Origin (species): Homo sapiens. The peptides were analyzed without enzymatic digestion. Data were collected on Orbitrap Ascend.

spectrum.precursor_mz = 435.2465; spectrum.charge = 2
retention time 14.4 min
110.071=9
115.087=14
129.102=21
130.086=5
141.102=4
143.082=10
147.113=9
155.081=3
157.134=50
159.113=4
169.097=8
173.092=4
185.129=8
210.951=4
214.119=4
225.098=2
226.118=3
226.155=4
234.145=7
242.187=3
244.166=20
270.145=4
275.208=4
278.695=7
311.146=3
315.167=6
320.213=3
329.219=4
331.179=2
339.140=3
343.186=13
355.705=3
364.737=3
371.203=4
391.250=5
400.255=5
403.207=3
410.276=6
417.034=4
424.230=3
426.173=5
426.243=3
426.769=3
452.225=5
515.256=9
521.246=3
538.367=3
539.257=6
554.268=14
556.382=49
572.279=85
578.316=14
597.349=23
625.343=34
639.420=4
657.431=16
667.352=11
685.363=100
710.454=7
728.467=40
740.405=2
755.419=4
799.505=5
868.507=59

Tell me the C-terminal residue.
Lysine, i.e. K.

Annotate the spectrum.
y1 +K: 147.113
y2 +S: 234.145
y3 +H: 371.203
y5 +GS: 515.256
y6 +G: 572.279
y7 +I: 685.363
y7++: 343.186
b2 +AI: 185.129
y1-H2O: 129.102
y1-NH3: 130.086
y6-H2O: 554.268
y7-H2O: 667.352
a2: 157.134
parent-H2O++: 426.243
internal SH: 225.098
internal GGSH: 339.140
Imm-H: 110.071

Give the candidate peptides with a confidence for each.
AIIGGSHSK - near certain
Apparently also in the isolation window: AAATPAIKK, charge 2, m/z 435.77; its peaks: b2 143.082, b3 214.119, y2 275.208, b4 315.167, y5 556.382, y6 657.431, y7 728.467, y8 799.505